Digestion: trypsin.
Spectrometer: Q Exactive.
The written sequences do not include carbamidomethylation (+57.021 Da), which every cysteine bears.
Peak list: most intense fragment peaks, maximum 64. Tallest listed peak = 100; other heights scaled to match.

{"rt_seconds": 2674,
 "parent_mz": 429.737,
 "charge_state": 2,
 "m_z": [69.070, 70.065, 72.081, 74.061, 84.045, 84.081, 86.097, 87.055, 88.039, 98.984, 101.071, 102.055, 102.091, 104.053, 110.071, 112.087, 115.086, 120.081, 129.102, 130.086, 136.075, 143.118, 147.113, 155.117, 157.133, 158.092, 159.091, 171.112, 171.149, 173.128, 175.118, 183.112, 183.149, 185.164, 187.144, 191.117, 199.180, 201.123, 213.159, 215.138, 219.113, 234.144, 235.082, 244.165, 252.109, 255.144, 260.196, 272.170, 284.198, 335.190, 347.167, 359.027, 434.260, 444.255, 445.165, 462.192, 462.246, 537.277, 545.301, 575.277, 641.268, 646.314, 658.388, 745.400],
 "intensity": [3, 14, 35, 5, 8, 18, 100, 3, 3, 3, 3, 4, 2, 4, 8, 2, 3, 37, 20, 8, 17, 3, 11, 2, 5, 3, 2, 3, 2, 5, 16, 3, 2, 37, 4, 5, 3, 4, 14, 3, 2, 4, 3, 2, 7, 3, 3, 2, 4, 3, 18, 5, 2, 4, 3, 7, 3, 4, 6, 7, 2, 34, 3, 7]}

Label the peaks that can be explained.
175.118 → y_1 +R
347.167 → y_3 +GD
462.192 → y_4 +D
575.277 → y_5 +I
646.314 → y_6 +A
213.159 → b_2 +LV
284.198 → b_3 +A
158.092 → y_1-NH3
445.165 → y_4-NH3
185.164 → a_2
143.118 → internal VA-CO
171.112 → internal VA
72.081 → imm. V
86.097 → imm. L/I
88.039 → imm. D
112.087 → imm. R-NH3

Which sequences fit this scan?
  LVAIDGDR (very strong)

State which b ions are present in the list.
b2 and b3.

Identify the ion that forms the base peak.
What appears at m/z 86.097 is imm. L/I, namely the immonium ion of leucine or isoleucine.